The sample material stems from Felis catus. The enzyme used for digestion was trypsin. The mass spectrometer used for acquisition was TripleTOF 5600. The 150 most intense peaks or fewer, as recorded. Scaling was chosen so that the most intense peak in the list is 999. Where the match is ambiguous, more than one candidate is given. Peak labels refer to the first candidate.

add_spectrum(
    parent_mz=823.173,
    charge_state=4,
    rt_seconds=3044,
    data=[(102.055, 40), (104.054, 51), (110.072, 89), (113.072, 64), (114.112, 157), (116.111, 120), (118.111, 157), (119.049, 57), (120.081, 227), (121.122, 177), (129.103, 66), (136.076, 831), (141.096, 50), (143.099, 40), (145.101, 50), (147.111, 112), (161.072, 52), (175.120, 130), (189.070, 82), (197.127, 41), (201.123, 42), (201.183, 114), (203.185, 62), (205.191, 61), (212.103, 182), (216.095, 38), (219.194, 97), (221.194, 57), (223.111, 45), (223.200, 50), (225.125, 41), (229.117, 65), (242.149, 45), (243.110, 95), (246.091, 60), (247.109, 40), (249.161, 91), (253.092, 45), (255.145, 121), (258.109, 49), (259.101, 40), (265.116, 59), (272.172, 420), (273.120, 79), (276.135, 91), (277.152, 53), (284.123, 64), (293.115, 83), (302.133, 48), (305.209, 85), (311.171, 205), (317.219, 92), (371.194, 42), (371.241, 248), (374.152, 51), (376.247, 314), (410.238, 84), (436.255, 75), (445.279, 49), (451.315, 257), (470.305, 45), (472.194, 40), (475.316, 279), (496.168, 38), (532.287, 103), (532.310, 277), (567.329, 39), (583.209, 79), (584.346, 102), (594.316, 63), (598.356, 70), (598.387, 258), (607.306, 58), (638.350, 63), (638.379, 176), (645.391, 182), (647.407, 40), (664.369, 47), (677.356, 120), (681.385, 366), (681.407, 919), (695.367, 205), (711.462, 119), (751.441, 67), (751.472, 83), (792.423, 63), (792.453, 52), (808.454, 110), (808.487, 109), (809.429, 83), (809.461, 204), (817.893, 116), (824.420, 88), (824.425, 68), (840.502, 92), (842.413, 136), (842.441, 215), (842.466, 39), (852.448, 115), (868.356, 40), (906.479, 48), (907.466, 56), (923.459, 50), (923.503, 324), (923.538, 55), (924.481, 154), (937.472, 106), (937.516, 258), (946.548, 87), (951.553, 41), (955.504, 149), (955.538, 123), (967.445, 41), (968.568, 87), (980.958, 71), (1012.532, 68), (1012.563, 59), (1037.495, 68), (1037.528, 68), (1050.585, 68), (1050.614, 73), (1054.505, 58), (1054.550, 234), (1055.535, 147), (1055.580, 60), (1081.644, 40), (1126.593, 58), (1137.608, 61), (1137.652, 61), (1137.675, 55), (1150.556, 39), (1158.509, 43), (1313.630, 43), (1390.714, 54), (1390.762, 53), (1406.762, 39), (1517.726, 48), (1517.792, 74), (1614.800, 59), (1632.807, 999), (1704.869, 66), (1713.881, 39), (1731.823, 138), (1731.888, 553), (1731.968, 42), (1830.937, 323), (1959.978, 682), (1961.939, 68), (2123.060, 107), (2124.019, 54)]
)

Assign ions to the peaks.
175.120 (y1 +R), 272.172 (y2 +P), 371.241 (y3 +V), 470.305 (y4 +V), 584.346 (y5 +N), 681.407 (y6 +P), 809.461 (y7 +Q), 923.503 (y8 +N), 1054.550 (y9 +M), 376.247 (b1 +(itraq8)-A), 475.316 (b2 +V), 638.379 (b3 +Y), 751.472 (b4 +L), 808.487 (b5 +G), 937.516 (b6 +E), 1050.614 (b7 +L), 1137.652 (b8 +S), 695.367 (b10 2+ +HD), 1517.792 (b11 +Q), 1632.807 (b12 +D), 1731.888 (b13 +V), 1830.937 (b14 +V), 1959.978 (b15 +E), 2123.060 (b16 +Y), 255.145 (y2-NH3), 567.329 (y5-NH3), 664.369 (y6-NH3), 792.423 (y7-NH3), 906.479 (y8-NH3), 1037.528 (y9-NH3), 1614.800 (b12-H2O), 1713.881 (b13-H2O), 907.466 (b14-NH3 2+), 197.127 (VP internal), 201.123 (LS internal), 212.103 (PN internal), 229.117 (VE internal), 243.110 (NQ internal), 246.091 (MN internal), 249.161 (YL-CO internal), 253.092 (HD internal), 277.152 (YL internal), 293.115 (EY internal), 311.171 (PNV internal), 374.152 (MNQ internal), 410.238 (PNVV internal), 102.055 (imm. E), 104.054 (imm. M), 110.072 (imm. H), 136.076 (imm. Y), 114.112 (reporter ion), 116.111 (reporter ion), 118.111 (reporter ion), 121.122 (reporter ion)

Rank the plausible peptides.
(itraq8)-AVYLGELSHDQDVVEYIMNQPNVVPR (99%)

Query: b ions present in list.
b1, b2, b3, b4, b5, b6, b7, b8, b10, b11, b12, b13, b14, b15 and b16.

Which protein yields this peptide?
UDP-glucose glycoprotein glucosyltransferase 1 (UGGT1, A0ABI7YAP5), residues 669 to 694.

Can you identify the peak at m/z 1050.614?
m/z 1050.614, ion b7, the first 7 residues (AVYLGEL), charge 1+.

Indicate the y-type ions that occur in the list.
y1, y2, y3, y4, y5, y6, y7, y8 and y9.